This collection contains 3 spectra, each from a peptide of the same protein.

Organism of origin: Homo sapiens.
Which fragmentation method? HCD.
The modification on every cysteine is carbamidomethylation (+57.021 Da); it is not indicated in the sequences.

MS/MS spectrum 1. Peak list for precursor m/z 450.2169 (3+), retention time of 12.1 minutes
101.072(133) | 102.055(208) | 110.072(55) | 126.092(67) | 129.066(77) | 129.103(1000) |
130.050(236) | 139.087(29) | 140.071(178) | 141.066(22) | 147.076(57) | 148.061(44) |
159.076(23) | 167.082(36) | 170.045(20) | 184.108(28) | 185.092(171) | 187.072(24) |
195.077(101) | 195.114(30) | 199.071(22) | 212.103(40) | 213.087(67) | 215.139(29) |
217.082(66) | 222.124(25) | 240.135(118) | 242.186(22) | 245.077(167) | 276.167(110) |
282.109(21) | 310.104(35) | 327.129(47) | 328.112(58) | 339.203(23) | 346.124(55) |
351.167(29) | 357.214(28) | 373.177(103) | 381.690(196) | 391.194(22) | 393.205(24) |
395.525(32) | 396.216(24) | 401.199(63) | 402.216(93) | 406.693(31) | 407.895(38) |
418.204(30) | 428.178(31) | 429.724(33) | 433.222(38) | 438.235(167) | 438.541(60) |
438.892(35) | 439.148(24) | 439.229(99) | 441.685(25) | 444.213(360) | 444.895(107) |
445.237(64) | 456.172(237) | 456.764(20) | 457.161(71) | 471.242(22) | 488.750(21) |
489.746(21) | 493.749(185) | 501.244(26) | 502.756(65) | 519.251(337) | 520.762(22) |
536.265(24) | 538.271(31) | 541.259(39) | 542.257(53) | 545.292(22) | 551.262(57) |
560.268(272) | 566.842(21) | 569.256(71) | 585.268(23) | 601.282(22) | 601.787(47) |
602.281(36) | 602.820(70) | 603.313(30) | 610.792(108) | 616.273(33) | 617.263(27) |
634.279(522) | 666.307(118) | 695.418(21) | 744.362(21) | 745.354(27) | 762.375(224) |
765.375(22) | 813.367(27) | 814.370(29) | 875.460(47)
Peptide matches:
  QTDEIKDTRNE (99%)
Ions assigned: 101.072 a(1), 102.055 imm. E, 130.050 y(1)-H2O, 148.061 y(1), 199.071 int(TD-H2O), 212.103 b(2)-H2O, 213.087 b(2)-NH3, 217.082 int(TD), 242.186 int(IK), 245.077 y(2)-NH3, 327.129 b(3)-H2O, 328.112 b(3)-NH3, 346.124 int(TDE), 357.214 int(IKD), 373.177 y(6)-NH3 2+, 381.690 y(6) 2+, 406.693 b(7)-H2O 2+, 418.204 y(3), 429.724 y(7)-NH3 2+, 438.235 y(7) 2+, 444.213 prec-H2O 3+, 456.172 b(4)-H2O, 457.161 b(4)-NH3, 493.749 y(8)-H2O 2+, 501.244 y(4)-H2O, 502.756 y(8) 2+, 519.251 y(4), 551.262 y(9)-H2O 2+, 560.268 y(9) 2+, 569.256 b(5)-H2O, 601.787 y(10)-H2O 2+, 602.281 y(10)-NH3 2+, 610.792 y(10) 2+, 616.273 y(5)-H2O, 634.279 y(5), 744.362 y(6)-H2O, 745.354 y(6)-NH3, 762.375 y(6), 813.367 b(7)-NH3, 875.460 y(7)

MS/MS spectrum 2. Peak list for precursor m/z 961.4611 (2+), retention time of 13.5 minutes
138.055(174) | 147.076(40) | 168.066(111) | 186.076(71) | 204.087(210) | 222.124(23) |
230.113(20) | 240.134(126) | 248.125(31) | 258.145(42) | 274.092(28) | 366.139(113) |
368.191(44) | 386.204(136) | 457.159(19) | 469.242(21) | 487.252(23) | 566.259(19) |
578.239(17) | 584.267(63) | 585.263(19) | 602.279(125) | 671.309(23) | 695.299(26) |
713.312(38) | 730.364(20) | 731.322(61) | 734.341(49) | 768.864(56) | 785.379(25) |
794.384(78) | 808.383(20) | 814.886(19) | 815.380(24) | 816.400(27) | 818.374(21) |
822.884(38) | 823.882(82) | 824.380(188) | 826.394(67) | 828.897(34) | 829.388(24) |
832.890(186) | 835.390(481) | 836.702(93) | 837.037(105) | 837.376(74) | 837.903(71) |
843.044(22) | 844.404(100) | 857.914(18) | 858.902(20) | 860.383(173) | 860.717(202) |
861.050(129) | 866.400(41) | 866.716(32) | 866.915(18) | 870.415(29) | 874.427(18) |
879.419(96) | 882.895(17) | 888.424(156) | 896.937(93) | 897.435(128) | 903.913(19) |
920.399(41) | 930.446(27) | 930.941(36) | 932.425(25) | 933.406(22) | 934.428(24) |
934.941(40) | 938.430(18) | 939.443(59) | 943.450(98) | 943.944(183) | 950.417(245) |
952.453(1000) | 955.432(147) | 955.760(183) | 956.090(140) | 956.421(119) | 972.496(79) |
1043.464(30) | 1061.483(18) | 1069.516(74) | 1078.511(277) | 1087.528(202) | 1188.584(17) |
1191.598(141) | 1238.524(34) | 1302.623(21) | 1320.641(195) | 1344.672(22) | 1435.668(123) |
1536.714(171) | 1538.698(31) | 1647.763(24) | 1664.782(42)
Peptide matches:
  EKQTDEIKDTRNESTQ (99%)
Ions assigned: 147.076 y(1), 230.113 y(2)-H2O, 240.134 b(2)-H2O, 248.125 y(2), 258.145 b(2), 368.191 b(3)-H2O, 386.204 b(3), 469.242 b(4)-H2O, 487.252 b(4), 578.239 y(5), 584.267 b(5)-H2O, 602.279 b(5), 713.312 b(6)-H2O, 731.322 b(6), 734.341 y(6), 768.864 y(13) 2+, 785.379 b(13)-H2O 2+, 794.384 b(13) 2+, 823.882 y(14)-H2O 2+, 824.380 y(14)-NH3 2+, 826.394 b(7)-H2O, 828.897 b(14)-H2O 2+, 829.388 b(14)-NH3 2+, 832.890 y(14) 2+, 835.390 y(7), 837.903 b(14) 2+, 844.404 b(7), 879.419 b(15)-H2O 2+, 888.424 b(15) 2+, 896.937 y(15) 2+, 897.435 y(15) 2+ M+1, 950.417 y(8), 952.453 prec-H2O 2+, 972.496 b(8), 1061.483 y(9)-NH3, 1069.516 b(9)-H2O, 1078.511 y(9), 1087.528 b(9), 1188.584 b(10), 1191.598 y(10), 1302.623 y(11)-H2O, 1320.641 y(11), 1344.672 b(11), 1435.668 y(12), 1536.714 y(13), 1664.782 y(14)

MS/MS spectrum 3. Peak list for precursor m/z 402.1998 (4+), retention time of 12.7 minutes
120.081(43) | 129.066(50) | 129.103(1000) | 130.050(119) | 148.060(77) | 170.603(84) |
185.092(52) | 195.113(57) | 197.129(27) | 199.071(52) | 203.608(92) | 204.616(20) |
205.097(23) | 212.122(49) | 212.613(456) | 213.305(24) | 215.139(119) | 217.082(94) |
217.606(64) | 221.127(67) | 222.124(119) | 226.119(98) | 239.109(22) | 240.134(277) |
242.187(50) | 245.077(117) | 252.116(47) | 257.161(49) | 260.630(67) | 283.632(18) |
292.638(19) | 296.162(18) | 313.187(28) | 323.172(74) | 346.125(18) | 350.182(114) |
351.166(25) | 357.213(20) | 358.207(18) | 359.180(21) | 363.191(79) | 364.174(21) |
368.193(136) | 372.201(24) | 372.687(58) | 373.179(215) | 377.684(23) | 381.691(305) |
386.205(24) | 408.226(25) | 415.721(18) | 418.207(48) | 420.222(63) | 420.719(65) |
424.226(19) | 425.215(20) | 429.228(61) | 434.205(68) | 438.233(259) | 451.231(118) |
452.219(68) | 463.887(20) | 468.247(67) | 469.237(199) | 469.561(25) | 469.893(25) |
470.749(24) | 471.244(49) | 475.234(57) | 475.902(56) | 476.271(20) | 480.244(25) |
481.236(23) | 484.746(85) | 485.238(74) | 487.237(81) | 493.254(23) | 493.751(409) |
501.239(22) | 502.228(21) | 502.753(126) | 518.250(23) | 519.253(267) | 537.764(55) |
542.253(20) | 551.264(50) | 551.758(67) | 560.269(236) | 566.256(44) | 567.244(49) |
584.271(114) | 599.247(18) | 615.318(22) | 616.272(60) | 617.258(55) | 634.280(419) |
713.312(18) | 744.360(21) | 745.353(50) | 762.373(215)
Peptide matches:
  EKQTDEIKDTRNE (99%)
Ions assigned: 130.050 y(1)-H2O, 148.060 y(1), 185.092 b(3)-NH3 2+, 199.071 int(TD-H2O), 217.082 int(TD), 240.134 b(2)-H2O, 242.187 int(IK), 245.077 y(2)-NH3, 257.161 int(KQ), 292.638 b(5)-H2O 2+, 346.125 int(TDE), 357.213 int(IKD), 358.207 a(3), 368.193 b(3)-H2O, 372.201 int(TRN), 372.687 y(6)-H2O 2+, 373.179 y(6)-NH3 2+, 381.691 y(6) 2+, 386.205 b(3), 418.207 y(3), 429.228 y(7)-H2O 2+, 438.233 y(7) 2+, 469.237 b(4)-H2O, 493.751 y(8)-H2O 2+, 501.239 y(4)-H2O, 502.228 y(4)-NH3, 502.753 y(8) 2+, 519.253 y(4), 551.264 y(9)-H2O 2+, 551.758 y(9)-NH3 2+, 560.269 y(9) 2+, 584.271 b(5)-H2O, 616.272 y(5)-H2O, 617.258 y(5)-NH3, 634.280 y(5), 713.312 b(6)-H2O, 744.360 y(6)-H2O, 745.353 y(6)-NH3, 762.373 y(6)

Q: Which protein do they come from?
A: Alpha-S1-casein (CSN1S1, P47710).

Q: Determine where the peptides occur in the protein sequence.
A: EKQTDEIKDTRNE (58-70), EKQTDEIKDTRNESTQ (58-73), QTDEIKDTRNE (60-70).

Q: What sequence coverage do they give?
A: 16 of 185 amino acid residues (9%).